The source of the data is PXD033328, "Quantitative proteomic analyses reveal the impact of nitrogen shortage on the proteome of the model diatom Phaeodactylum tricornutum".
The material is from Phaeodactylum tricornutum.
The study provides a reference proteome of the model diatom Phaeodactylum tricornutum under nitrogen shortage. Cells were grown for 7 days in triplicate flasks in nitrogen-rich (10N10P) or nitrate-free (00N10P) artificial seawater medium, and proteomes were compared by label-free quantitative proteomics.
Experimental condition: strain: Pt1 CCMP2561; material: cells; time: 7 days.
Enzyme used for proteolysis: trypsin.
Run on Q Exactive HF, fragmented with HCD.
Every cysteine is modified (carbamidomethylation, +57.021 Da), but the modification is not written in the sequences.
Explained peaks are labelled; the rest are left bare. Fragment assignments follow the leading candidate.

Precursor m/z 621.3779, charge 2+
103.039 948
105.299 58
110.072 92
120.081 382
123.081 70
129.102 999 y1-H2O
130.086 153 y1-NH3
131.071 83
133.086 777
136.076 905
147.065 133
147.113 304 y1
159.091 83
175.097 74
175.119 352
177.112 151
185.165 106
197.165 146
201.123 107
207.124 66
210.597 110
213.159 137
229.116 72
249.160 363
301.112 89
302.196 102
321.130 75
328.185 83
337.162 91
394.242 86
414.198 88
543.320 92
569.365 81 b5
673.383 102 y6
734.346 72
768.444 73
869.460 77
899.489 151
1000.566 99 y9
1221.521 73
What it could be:
- KLDVIANDILK (confidence 0.90)
Modified residues: none | Calculated mass: 1240.7391 Da | Mass error: +1.7 ppm | Matched intensity: 21% | Bond coverage: 3 of 10 | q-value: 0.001 | Source protein: fructose-bisphosphatase (PTTT1_LOCUS255, A0A8J9STW7) | Organism: Phaeodactylum tricornutum | Precursor neutral mass: 1240.741 Da | Residues the ladder does not order: K1-L2, D3-I5, A6-L10